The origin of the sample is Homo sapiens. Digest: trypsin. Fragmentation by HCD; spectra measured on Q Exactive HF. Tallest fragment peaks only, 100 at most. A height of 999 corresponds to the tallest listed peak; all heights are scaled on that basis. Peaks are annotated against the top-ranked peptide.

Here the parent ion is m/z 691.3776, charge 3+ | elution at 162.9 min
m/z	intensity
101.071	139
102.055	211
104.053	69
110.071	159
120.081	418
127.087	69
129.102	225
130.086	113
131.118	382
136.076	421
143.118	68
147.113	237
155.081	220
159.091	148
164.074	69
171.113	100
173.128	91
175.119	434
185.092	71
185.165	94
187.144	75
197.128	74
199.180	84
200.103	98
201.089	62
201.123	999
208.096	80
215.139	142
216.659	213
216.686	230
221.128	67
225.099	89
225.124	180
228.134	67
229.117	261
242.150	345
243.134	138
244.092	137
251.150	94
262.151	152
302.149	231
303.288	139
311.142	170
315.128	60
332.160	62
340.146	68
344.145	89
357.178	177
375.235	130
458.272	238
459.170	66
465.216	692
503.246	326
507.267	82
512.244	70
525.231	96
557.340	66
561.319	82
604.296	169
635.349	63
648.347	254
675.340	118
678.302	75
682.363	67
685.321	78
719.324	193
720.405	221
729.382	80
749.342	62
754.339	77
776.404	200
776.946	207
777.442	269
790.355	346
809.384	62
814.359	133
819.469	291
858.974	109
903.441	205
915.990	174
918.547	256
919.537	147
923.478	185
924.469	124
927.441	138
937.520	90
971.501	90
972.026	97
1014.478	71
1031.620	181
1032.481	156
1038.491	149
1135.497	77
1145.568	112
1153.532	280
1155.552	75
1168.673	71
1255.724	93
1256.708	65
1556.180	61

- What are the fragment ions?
  175.119,y1 +R
458.272,y4 +PSV
557.340,y5 +V
720.405,y6 +Y
819.469,y7 +V
918.547,y8 +V
1031.620,y9 +L
1168.673,y10 +H
1255.724,y11 +S
776.946,y14 2+ +PSL
915.990,y16 2+ +DY
242.150,b2 +LQ
357.178,b3 +D
221.128,y4-NH3 2+
971.501,y17-NH3 2+
225.124,b2-NH3
340.146,b3-NH3
512.244,b9-H2O 2+
635.349,PSLSHL internal
101.071,imm. Q
110.071,imm. H
136.076,imm. Y
777.442,y14 2+ M+1

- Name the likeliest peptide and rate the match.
  LQDYPSLSHLVVYVPSVR, near certain, 99%
Probable second peptide in the scan: EDAQVAAEILEIADTPSGDK/3 at m/z 691.34, with y1 147.113, y5 503.246, y6 604.296, y7 719.324, y8 790.355, b8 814.359, y9 903.441, b9 927.441, y10 1032.481, y11 1145.568